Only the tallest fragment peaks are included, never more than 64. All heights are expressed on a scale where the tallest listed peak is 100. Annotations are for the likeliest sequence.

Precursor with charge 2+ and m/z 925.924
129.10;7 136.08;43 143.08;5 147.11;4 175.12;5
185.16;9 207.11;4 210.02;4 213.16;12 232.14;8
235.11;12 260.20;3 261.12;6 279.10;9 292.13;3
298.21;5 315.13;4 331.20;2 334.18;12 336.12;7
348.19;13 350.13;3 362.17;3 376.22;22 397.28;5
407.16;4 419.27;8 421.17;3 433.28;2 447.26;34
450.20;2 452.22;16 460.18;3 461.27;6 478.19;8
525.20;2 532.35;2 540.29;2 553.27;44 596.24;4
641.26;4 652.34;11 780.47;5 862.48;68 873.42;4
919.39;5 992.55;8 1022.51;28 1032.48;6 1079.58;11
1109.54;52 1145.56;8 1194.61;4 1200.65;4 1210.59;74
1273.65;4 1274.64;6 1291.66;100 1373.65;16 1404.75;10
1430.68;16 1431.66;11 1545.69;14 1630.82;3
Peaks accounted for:
175.12	y1
232.14	y2
452.22	y4
553.27	y5
652.34	y6
862.48	y8
1022.51	y9
1109.54	y10
1210.59	y11
1373.65	y12
1430.68	y13
1545.69	y14
143.08	b2
421.17	b4
478.19	b5
641.26	b6
460.18	b5-H2O
450.20	a5
185.16	int(LV-CO)
207.11	int(AY-CO)
213.16	int(LV)
235.11	int(AY)
279.10	int(YD)
336.12	int(YDG)
350.13	int(AYD)
407.16	int(AYDG)
136.08	immonium Y
Best candidate: AAYDGYTSC[Carbamidomethyl]PLVTGYGR [secure]
Modified residues: carbamidomethylation on C9
Monoisotopic mass: 1849.8305 Da
Cleavages seen: 13 of 16
Source protein: Sulfide:quinone oxidoreductase, mitochondrial (NEMVEDRAFT_v1g157740, A7REX4)
Residues: 363-379
Neutral mass: 1849.833 Da

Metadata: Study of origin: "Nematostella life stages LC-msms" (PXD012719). This one is from Nematostella vectensis. The protease here was trypsin. Acquisition was done on Q Exactive. The software merged each recognised isotope cluster into one peak at charge 1.